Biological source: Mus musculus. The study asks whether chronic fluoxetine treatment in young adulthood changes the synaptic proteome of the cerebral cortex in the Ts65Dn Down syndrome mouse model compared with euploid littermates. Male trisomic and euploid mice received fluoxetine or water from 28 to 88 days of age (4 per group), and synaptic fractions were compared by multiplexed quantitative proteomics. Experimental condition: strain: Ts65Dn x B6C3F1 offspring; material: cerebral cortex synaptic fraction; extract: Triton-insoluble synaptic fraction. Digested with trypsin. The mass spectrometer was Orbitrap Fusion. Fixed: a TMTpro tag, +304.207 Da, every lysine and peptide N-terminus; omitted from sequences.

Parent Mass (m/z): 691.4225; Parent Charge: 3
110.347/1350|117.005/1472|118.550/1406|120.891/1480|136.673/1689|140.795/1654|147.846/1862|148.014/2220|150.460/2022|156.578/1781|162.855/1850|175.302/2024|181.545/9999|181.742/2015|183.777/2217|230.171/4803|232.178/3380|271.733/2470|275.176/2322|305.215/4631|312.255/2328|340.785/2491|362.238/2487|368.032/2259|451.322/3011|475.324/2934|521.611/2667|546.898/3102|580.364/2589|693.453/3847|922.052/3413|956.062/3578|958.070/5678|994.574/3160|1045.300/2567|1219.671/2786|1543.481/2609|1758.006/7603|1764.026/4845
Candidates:
* GLNGKVSDLEK (99%)
PTMs: only the fixed ones | Theoretical neutral mass: 2071.2459 Da | Bonds covered: 6 of 10 | Source protein: Spectrin alpha chain, non-erythrocytic 1 (Sptan1, P16546) | Residues the ladder does not order: N3-K5, V6-D8
Peak labels:
110.347/1350 ?|117.005/1472 ?|118.550/1406 ?|120.891/1480 ?|136.673/1689 ?|140.795/1654 ?|147.846/1862 ?|148.014/2220 ?|150.460/2022 ?|156.578/1781 ?|162.855/1850 ?|175.302/2024 ?|181.545/9999 ?|181.742/2015 ?|183.777/2217 ?|230.171/4803 ?|232.178/3380 ?|271.733/2470 ?|275.176/2322 ?|305.215/4631 intact tag|312.255/2328 ?|340.785/2491 ?|362.238/2487 b1|368.032/2259 ?|451.322/3011 y1|475.324/2934 b2|521.611/2667 ?|546.898/3102 ?|580.364/2589 y2|693.453/3847 y3|922.052/3413 ?|956.062/3578 ?|958.070/5678 ?|994.574/3160 y6|1045.300/2567 ?|1219.671/2786 ?|1543.481/2609 ?|1758.006/7603 ?|1764.026/4845 ?